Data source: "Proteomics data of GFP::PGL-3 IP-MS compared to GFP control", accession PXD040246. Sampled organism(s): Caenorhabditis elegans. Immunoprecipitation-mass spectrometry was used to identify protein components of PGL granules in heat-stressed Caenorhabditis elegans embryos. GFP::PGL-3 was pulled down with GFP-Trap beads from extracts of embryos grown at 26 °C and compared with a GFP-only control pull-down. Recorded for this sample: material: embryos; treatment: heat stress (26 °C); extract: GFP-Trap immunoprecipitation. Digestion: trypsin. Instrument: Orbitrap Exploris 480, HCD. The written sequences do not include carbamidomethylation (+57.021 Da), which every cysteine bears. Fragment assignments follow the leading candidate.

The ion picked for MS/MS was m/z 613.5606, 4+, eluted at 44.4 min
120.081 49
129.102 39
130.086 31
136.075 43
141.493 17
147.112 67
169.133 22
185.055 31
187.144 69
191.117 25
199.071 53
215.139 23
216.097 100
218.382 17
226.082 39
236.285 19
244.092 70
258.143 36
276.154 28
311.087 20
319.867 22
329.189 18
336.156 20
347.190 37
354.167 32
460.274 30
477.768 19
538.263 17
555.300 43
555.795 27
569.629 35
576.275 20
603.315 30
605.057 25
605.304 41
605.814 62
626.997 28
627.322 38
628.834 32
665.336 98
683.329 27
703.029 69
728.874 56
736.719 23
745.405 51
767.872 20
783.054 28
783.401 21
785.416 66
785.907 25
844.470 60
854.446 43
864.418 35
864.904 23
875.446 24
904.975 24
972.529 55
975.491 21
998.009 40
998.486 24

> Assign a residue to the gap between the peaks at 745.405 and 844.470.
The spacing comes out at 99.065. That corresponds to valine (V), residue mass 99.068.

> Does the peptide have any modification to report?
Nope.

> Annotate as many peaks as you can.
| m/z | ion |
|---|---|
| 147.112 | y1 +K |
| 276.154 | y2 +E |
| 347.190 | y3 +A |
| 460.274 | y4 +I |
| 745.405 | y7 +EGV |
| 844.470 | y8 +V |
| 972.529 | y9 +Q |
| 555.300 | y10²⁺ +H |
| 628.834 | y11²⁺ +F |
| 728.874 | y13²⁺ +AE |
| 785.416 | y14²⁺ +L |
| 569.629 | y15³⁺ +H |
| 603.315 | y16³⁺ +T |
| 626.997 | y17³⁺ +A |
| 665.336 | y18³⁺ +D |
| 703.029 | y19³⁺ +L |
| 736.719 | y20³⁺ +T |
| 244.092 | b2 +NE |
| 129.102 | y1-H2O |
| 130.086 | y1-NH3 |
| 258.143 | y2-H2O |
| 477.768 | y9-H2O²⁺ |
| 226.082 | b2-H2O |
| 216.097 | a2 |
| 187.144 | internal-TL-CO |
| 215.139 | internal-TL |
| 120.081 | imm F |

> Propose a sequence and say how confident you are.
#1 NETLDATHLAEFHQVEGVIAEK	0.99